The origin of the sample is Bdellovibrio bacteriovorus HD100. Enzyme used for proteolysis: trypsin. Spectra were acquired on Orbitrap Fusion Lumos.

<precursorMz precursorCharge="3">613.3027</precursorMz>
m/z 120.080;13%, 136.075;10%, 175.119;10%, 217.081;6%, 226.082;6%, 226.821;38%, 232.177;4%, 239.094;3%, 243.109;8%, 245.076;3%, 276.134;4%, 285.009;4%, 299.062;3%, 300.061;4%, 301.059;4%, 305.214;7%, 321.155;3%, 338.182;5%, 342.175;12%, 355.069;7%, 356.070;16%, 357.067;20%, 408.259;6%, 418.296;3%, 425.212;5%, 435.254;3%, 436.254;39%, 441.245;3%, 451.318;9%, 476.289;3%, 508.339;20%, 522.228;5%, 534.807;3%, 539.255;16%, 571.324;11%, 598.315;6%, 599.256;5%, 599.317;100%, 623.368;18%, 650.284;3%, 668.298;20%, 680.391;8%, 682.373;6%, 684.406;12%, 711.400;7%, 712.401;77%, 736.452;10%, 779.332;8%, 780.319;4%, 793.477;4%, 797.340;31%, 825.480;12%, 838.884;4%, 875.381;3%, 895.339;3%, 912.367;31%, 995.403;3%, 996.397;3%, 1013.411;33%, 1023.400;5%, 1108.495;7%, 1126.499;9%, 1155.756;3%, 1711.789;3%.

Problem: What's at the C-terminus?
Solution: The residue is arginine (R).

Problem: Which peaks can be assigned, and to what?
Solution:
* 175.119 = y1
* 338.182 = y2
* 425.212 = y3
* 539.255 = y4
* 668.298 = y5
* 797.340 = y6
* 912.367 = y7
* 1013.411 = y8
* 1126.499 = y9
* 436.254 = b1
* 599.317 = b2
* 712.401 = b3
* 825.480 = b4
* 321.155 = y2-NH3
* 522.228 = y4-NH3
* 650.284 = y5-H2O
* 779.332 = y6-H2O
* 780.319 = y6-NH3
* 895.339 = y7-NH3
* 995.403 = y8-H2O
* 1108.495 = y9-H2O
* 408.259 = a1
* 571.324 = a2
* 684.406 = a3
* 217.081 = TD internal
* 245.076 = DE internal
* 136.075 = immonium Y
* 305.214 = cleaved tag

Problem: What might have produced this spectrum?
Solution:
* [+304.2071]-MYILTDEENSYR, firm, 99%